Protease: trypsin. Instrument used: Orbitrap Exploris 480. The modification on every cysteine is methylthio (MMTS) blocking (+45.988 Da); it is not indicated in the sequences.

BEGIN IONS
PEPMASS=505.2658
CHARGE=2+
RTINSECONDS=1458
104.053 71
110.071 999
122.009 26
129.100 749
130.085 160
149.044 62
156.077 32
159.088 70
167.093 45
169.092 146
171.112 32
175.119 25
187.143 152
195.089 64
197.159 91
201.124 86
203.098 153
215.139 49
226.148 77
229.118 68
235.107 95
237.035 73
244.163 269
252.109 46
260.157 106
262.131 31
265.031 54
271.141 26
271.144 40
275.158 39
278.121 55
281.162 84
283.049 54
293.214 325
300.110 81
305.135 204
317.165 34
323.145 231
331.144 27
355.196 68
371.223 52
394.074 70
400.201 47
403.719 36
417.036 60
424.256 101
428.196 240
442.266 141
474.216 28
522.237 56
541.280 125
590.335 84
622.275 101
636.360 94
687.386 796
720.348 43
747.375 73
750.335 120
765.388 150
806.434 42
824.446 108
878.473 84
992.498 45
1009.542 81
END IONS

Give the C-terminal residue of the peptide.
Lysine, i.e. K.

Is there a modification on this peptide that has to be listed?
Nope.

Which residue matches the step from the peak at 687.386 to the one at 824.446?
The residue mass of histidine (H) is 137.059, which matches the gap of 137.060.

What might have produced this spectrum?
ANHPAMQIK
Chance of being right: 99%
Lower-ranked matches: none

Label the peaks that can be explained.
260.16 (y4 2+), 590.34 (y5), 687.39 (y6), 824.45 (y7), 323.15 (b3), 622.28 (b6), 750.34 (b7), 130.09 (y1-NH3), 371.22 (y3-NH3), 305.14 (b3-H2O), 474.22 (b5-NH3), 331.14 (internal AMQ), 428.20 (internal PAMQ), 541.28 (internal PAMQI), 104.05 (M immonium), 110.07 (H immonium)

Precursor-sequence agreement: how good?
The calculated value is m/z 505.2660, and the resulting error is -0.4 ppm.

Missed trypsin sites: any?
Zero.

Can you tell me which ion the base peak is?
That's H immonium at m/z 110.071, in other words the immonium ion of histidine.